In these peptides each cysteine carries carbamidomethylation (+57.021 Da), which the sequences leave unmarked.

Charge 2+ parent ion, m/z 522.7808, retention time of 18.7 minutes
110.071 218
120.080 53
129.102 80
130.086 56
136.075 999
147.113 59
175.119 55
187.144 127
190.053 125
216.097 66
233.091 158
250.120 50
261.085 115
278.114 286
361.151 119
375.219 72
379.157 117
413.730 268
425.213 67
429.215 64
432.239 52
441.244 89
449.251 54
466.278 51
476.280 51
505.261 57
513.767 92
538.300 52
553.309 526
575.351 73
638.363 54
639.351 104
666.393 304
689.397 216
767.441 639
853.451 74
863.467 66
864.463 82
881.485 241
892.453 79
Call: YNTISYRK (confidence 0.90)
PTMs: none | Calculated monoisotopic mass: 1043.5400 Da | Precursor error: +6.7 ppm | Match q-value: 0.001
Assigned peaks: y1-H2O 129.102, y1-NH3 130.086, imm(Y) 136.075, y1 147.113, int NT 216.097, a2 250.120, b2-NH3 261.085, b2 278.114, b3-H2O 361.151, y6-H2O^2+ 375.219, b3 379.157, y7-H2O^2+ 432.239, y7^2+ 441.244, y3-NH3 449.251, y3 466.278, parent-H2O^2+ 513.767, y4 553.309, y5 666.393, y6 767.441, y7-H2O 863.467, y7-NH3 864.463, y7 881.485

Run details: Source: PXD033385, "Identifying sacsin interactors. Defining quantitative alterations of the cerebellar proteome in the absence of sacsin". The study covers Homo sapiens and Mus musculus. Experimental condition: strain: C57BL/6; material: cerebellum; genotype: Sacs knockout; extract: whole tissue lysate (8 M urea); method: Orbitrap Exploris 480. Cleavage enzyme: trypsin. MS/MS fragmentation: HCD.